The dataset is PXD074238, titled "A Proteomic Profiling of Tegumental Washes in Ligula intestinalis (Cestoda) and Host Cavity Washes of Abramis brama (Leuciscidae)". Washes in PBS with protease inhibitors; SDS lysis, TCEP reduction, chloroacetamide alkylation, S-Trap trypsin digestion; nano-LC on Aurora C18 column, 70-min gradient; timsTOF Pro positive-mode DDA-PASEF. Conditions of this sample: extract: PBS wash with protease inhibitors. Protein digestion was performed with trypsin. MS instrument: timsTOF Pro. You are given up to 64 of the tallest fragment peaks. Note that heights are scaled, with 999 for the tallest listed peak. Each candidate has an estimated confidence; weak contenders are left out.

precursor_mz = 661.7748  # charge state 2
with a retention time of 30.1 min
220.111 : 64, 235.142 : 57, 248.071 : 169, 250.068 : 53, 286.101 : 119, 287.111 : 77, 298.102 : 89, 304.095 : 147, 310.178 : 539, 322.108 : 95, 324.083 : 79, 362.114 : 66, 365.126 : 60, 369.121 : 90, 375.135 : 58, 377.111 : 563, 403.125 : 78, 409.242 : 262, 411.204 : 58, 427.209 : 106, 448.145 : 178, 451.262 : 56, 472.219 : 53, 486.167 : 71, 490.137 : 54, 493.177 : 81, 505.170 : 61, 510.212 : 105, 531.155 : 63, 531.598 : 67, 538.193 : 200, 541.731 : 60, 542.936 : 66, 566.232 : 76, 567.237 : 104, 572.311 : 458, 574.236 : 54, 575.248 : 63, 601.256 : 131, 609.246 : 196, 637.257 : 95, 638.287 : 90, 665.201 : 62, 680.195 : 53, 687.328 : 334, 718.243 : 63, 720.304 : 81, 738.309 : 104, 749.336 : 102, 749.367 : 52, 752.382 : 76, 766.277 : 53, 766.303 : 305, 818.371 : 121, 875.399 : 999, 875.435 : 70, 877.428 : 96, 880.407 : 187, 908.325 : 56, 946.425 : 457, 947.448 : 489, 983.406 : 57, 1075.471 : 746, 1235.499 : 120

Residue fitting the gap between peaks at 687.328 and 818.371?
The residue mass of methionine (M) is 131.040, which matches the gap of 131.043.

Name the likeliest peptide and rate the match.
* AC(cam)ESGMDYVYK [99%]

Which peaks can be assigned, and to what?
y2 310.178, y3 409.242, y4 572.311, y5 687.328, y6 818.371, y7 875.399, b4 448.145, b5 505.170, internal GMD 304.095, internal C(cam)ES 377.111

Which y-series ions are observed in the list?
y2, y3, y4, y5, y6 and y7.